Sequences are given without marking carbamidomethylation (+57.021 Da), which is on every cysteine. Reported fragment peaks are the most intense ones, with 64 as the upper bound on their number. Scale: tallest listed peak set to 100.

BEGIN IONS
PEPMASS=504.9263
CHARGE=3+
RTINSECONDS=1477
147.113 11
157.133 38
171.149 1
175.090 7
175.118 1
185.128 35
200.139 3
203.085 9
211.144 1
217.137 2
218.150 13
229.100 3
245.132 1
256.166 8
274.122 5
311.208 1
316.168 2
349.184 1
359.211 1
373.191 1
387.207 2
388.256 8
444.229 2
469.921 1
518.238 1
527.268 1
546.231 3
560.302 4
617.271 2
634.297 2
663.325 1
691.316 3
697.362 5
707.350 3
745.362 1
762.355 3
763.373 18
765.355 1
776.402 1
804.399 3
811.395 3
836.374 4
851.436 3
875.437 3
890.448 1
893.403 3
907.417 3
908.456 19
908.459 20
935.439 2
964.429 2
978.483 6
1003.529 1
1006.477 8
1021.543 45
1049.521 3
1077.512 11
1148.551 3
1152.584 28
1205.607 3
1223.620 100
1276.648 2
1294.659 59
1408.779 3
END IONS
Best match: no confident match

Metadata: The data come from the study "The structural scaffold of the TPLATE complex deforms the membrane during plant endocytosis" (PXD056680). The sample derives from Arabidopsis thaliana. Cleaved with trypsin. Fragmentation method: HCD.